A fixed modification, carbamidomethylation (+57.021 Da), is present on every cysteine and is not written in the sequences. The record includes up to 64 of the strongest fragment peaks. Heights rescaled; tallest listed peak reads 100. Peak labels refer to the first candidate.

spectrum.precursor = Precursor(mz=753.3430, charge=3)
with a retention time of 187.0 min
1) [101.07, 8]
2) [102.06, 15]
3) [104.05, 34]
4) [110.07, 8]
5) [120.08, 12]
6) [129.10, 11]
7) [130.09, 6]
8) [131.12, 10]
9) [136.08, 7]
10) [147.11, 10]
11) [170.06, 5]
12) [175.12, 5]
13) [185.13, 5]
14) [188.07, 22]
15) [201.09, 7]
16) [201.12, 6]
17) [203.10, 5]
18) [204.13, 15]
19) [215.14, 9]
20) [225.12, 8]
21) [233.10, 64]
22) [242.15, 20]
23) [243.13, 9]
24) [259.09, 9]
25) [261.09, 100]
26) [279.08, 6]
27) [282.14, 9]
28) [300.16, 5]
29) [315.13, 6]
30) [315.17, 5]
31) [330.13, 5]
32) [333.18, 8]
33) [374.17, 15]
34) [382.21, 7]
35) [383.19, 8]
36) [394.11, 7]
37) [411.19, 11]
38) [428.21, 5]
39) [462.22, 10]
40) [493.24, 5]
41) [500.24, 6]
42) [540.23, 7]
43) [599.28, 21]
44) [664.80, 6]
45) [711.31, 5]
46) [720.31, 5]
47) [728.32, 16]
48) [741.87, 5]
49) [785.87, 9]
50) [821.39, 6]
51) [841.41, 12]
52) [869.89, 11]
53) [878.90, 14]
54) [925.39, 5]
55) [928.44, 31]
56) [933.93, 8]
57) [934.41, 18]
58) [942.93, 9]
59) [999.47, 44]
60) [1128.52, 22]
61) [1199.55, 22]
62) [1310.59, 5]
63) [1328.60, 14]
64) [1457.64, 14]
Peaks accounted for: 101.07 immonium Q, 102.06 immonium E, 104.05 immonium M, 110.07 immonium H, 129.10 y1-H2O+, 130.09 y1-NH3+, 147.11 y1+, 185.13 AL internal, 201.09 EA internal, 201.12 SL internal, 204.13 y2+, 215.14 EL-CO internal, 225.12 EL-H2O internal, 233.10 a2+, 242.15 LQ internal, 243.13 EL internal, 259.09 EE internal, 261.09 b2+, 282.14 S(fo)AL-H2O internal, 300.16 S(fo)AL internal, 315.13 QS(fo)A internal, 315.17 y3-H2O+, 330.13 EEA internal, 333.18 y3+, 374.17 b3+, 428.21 LQS(fo)A internal, 462.22 y4+, 500.24 y9++, 599.28 y5+, 664.80 y12++, 720.31 y13-H2O++, 728.32 y6+, 785.87 y14++, 821.39 y15++, 841.41 y7+, 869.89 y16-H2O++, 878.90 y16++, 928.44 y8+, 933.93 y17-H2O++, 934.41 y17-NH3++, 942.93 y17++, 999.47 y9+, 1128.52 y10+, 1199.55 y11+, 1310.59 y12-H2O+, 1328.60 y12+, 1457.64 y13+
Possible sequences:
1) MELQS(fo)ALEEAEASLEHEEGK | highly likely
Modified residues: formylation on S5; Molecular formula: C93H148N24O39S; Error: +0.7 ppm; Matched intensity: 84%; Cleavages seen: 18 of 19; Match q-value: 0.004; Protein's organism: Homo sapiens; Measured neutral mass: 2257.007 Da

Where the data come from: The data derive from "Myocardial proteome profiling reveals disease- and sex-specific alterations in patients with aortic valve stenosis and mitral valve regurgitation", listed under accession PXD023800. The sample was taken from Homo sapiens. Experimental condition: run type: pooled QC; method: Q Exactive HF-X, label-free data-dependent acquisition, unfractionated. Digestion was done with trypsin. The data were collected using HCD fragmentation.